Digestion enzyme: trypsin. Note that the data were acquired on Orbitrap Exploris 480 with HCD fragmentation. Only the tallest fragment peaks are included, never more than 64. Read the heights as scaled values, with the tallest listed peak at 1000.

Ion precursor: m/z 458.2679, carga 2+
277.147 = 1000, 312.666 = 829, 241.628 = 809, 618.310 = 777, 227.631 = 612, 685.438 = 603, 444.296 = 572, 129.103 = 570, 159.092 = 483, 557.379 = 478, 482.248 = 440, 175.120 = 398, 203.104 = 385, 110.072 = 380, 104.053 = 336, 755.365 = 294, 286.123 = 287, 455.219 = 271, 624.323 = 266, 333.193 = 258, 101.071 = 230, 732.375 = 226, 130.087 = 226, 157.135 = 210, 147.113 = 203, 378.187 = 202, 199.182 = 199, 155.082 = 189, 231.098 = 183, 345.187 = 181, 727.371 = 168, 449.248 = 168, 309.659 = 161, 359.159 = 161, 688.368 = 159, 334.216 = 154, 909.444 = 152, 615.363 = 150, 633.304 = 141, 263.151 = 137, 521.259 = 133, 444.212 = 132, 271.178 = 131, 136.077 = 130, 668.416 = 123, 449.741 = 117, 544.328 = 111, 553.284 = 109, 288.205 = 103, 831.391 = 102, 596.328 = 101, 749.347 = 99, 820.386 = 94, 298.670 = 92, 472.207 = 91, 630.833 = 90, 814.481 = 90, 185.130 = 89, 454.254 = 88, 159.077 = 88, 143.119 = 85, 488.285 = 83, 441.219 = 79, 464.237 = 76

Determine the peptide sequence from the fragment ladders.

Precursor: m/z 458.2679; charge: 2+; neutral mass: 914.521 Da.

y ladder from the C-terminus, baseline water + proton = 19.018:
y1 175.120: +156.102 = R
y2 288.205: +113.085 = L/I
y 444.296: +156.091 = a gap (could be R, or G + V, in either order)
y 557.379: +113.083 = L/I
y 685.438: +128.059 = Q
y 814.481: +129.043 = E
From the last y ion to the whole peptide (MH+): 101.05 = T

b ions, from the N-terminus, starting at a proton (1.007):
b2 231.098: +230.091 = a gap (could be E + T, or M + V, in either order)
b3 359.159: +128.061 = Q

These steps get as far as TEQL[156.091 Da]LR, leaving the gaps open. L is written for L/I.

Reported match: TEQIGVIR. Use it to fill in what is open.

156.091: GV, 156.090 by calculation
Total: 914.519 Da calculated, 914.521 Da from the precursor.

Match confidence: 99%
Peak annotations: 175.120 is y1, 288.205 is y2, 444.296 is y4, 557.379 is y5, 685.438 is y6, 814.481 is y7, 231.098 is b2, 359.159 is b3, 271.178 is y2-NH3, 668.416 is y6-NH3, 455.219 is b4-NH3, 203.104 is a2, 101.071 is imm(Q)
Probably mixed in: RTSHAAMPGMWK, charge 3, m/z 458.23; its peaks: 147.113 is y1, 333.193 is y2, 345.187 is b3, 464.237 is y3, 482.248 is b4, 521.259 is y4, 553.284 is b5, 618.310 is y5, 624.323 is b6, 749.347 is y6, 755.365 is b7, 820.386 is y7, 909.444 is b9